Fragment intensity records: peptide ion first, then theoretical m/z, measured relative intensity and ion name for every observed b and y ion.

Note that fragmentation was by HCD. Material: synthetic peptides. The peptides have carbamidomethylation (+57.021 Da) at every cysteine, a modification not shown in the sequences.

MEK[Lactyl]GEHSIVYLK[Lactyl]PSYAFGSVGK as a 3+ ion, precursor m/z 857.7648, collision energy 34
147.113   11% <y1>
204.134   10% <y2>
261.090   2% <b2>
303.203   4% <y3>
390.235   6% <y4>
436.184   3% <b7²⁺>
447.256   14% <y5>
461.206   3% <b3>
492.726   4% <b8²⁺>
506.759   11% <y10²⁺>
542.261   5% <b9²⁺>
594.325   17% <y6>
606.817   4% <y11²⁺>
647.271   2% <b5>
665.362   12% <y7>
784.329   9% <b6>
828.425   13% <y8>
871.361   15% <b7>
915.457   15% <y9>
984.445   21% <b8>
1012.510   100% <y10>
1083.514   38% <b9>
1212.626   9% <y11>
1246.577   25% <b10>
1325.710   3% <y12>
1359.661   25% <b11>
1488.773   4% <y13>
1559.777   3% <b12>

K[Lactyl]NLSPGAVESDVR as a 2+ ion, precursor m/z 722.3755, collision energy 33
175.119   9% <y1>
274.187   28% <y2>
315.166   38% <b2>
389.214   1% <y3>
428.250   22% <b3>
465.238   4% <y9²⁺>
476.246   4% <y4>
508.754   1% <y10²⁺>
515.282   11% <b4>
605.289   4% <y5>
622.318   3% <y12²⁺>
704.357   5% <y6>
775.394   3% <y7>
832.416   8% <y8>
839.462   2% <b8>
929.469   100% <y9>
1016.501   37% <y10>
1129.585   21% <y11>
1243.628   6% <y12>

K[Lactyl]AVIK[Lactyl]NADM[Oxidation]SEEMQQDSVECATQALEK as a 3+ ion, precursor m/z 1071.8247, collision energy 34
147.113   27% <y1>
272.160   40% <b2>
276.155   17% <y2>
371.229   100% <b3>
389.239   32% <y3>
460.277   36% <y4>
484.313   23% <b4>
588.335   25% <y5>
684.429   20% <b5>
689.383   25% <y6>
760.420   18% <y7>
869.509   16% <b7>
984.536   19% <b8>

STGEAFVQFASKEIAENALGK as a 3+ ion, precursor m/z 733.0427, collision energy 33
147.113   91% <y1>
189.087   100% <b2>
246.108   10% <b3>
375.151   33% <b4>
446.188   41% <b5>
593.257   84% <b6>
692.325   59% <b7>
820.384   82% <b8>
967.452   52% <b9>
1038.489   15% <b10>
1072.600   26% <y10>
1159.632   78% <y11>
1230.669   25% <y12>
1377.737   28% <y13>

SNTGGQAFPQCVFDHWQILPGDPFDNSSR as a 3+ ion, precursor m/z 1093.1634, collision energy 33
175.119   4% <y1>
202.082   11% <b2>
262.151   1% <y2>
303.130   5% <b3>
349.183   2% <y3>
360.151   2% <b4>
411.691   1% <y7²⁺>
417.173   3% <b5>
463.226   23% <y4>
469.204   1% <y8²⁺>
545.231   2% <b6>
546.241   5% <y10²⁺>
578.253   3% <y5>
602.783   1% <y11²⁺>
616.269   5% <b7>
725.321   1% <y6>
763.337   3% <b8>
822.374   100% <y7>
884.924   1% <y15²⁺>
937.401   3% <y8>
994.422   5% <y9>
1015.971   1% <y17²⁺>
1065.506   1% <y18²⁺>
1091.475   66% <y10>
1094.007   2% <b19²⁺>
1145.521   2% <y19²⁺>
1204.559   17% <y11>
1209.550   1% <y20²⁺>
1258.077   16% <y21²⁺>
1317.643   8% <y12>
1331.611   4% <y22²⁺>
1367.129   2% <y23²⁺>
1445.702   6% <y13>
1459.669   2% <y25²⁺>
1488.180   1% <y26²⁺>
1631.781   5% <y14>
1768.840   3% <y15>
1883.867   1% <y16>

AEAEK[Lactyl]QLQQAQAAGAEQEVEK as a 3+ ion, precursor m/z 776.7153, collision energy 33
147.113   26% <y1>
201.087   42% <b2>
272.124   18% <b3>
276.155   19% <y2>
375.224   16% <y3>
401.167   18% <b4>
421.716   5% <b7²⁺>
485.746   8% <b8²⁺>
504.266   13% <y4>
549.775   16% <b9²⁺>
585.293   12% <b10²⁺>
601.283   23% <b5>
632.325   18% <y5>
684.841   5% <b12²⁺>
729.341   38% <b6>
761.368   18% <y6>
832.405   19% <y7>
842.425   27% <b7>
889.426   100% <y8>
960.463   84% <y9>
970.484   23% <b8>
1031.500   62% <y10>
1098.543   10% <b9>
1159.559   19% <y11>
1169.580   9% <b10>
1230.596   15% <y12>